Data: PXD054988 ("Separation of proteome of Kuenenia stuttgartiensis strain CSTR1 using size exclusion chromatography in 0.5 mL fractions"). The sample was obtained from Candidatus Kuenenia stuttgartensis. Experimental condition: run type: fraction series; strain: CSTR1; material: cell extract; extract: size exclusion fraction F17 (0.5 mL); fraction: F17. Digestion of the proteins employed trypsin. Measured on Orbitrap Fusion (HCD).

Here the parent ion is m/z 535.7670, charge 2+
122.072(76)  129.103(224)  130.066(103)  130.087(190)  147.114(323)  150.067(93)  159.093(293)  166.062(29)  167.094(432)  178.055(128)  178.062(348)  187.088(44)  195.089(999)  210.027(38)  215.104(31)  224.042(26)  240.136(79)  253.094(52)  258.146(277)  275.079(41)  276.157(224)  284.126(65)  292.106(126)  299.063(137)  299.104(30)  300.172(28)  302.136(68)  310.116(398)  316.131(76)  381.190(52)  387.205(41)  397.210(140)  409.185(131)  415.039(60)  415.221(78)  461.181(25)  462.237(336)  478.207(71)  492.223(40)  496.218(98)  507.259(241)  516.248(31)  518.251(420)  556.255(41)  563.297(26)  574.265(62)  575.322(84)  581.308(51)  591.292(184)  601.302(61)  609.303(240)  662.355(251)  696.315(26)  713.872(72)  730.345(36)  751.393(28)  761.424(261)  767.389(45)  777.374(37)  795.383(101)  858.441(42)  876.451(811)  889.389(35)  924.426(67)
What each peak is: {"147.114": "y_1", "276.157": "y_2", "462.237": "y_3", "575.322": "y_4", "662.355": "y_5", "761.424": "y_6", "876.451": "y_7", "507.259": "y_8++", "195.089": "b_2", "310.116": "b_3", "409.185": "b_4", "496.218": "b_5", "609.303": "b_6", "795.383": "b_7", "924.426": "b_8", "129.103": "y_1-H2O", "130.087": "y_1-NH3", "258.146": "y_2-H2O", "858.441": "y_7-H2O", "292.106": "b_3-H2O", "478.207": "b_5-H2O", "591.292": "b_6-H2O", "777.374": "b_7-H2O", "167.094": "a_2", "381.190": "a_4", "581.308": "a_6", "767.389": "a_7", "215.104": "internal DV", "253.094": "internal HD", "284.126": "internal DVS-H2O", "300.172": "internal LW", "302.136": "internal DVS", "316.131": "internal WE", "387.205": "internal SLW", "415.221": "internal DVSL", "516.248": "internal SLWE", "159.093": "immonium W"}
Peptide candidates:
- GHDVSLWEK (99%)
Calculated monoisotopic mass: 1069.5193 Da | Precursor error: +0.2 ppm | Backbone bonds with an ion: 8 of 8 | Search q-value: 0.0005 | Residues whose order the peaks leave open: none